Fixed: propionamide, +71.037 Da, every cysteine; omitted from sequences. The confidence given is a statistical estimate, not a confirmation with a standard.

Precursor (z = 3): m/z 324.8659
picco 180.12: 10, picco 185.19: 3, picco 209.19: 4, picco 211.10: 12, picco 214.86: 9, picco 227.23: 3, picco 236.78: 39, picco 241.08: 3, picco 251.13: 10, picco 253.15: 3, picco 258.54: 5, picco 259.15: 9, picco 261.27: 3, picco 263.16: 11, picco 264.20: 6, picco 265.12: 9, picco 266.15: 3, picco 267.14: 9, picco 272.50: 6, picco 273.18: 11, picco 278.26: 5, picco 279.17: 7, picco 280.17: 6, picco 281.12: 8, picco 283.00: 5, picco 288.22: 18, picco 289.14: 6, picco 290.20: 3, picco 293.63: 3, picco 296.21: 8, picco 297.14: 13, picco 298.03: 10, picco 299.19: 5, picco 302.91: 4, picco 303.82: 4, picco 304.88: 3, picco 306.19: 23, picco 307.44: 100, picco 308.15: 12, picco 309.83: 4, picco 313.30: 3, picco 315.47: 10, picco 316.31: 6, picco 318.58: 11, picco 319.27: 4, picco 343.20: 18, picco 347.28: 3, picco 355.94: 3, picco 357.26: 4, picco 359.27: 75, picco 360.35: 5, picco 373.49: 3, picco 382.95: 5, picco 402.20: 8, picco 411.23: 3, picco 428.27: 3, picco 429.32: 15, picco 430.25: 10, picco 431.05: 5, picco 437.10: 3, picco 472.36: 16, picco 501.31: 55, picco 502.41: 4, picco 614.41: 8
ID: KASDVLAIR
Probability: 95%
PTMs: none
Calculated monoisotopic mass: 971.5764 Da
Mass error: -0.5 ppm
Matched intensity: 54%
Backbone bonds with an ion: 4 of 8
Protein's organism: Clostridioides difficile
Neutral mass: 971.576 Da
Order taken from the database: K1-D4, I8-R9
What each peak is: 180.12 [y3++] | 236.78 [y4++] | 251.13 [b5++] | 259.15 [a3+] | 288.22 [y2+] | 307.44 [b6++] | 343.20 [b7++] | 359.27 [y3+] | 360.35 [y3+ M+1] | 402.20 [b4+] | 472.36 [y4+] | 501.31 [b5+] | 502.41 [b5+ M+1] | 614.41 [b6+]

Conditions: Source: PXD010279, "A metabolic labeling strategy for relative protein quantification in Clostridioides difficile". Taxon: Clostridioides difficile 630. Sample conditions: strain: 630Δerm; material: cells; extract: cytosolic protein fraction; medium: brain heart infusion (BHI) complex medium; time: late exponential phase; internal standard: 15N-labelled cells grown on 15N-CDCM. The protease used was trypsin. Measured on LTQ Orbitrap Velos (CID). Fragment tolerance: 0.5 m/z.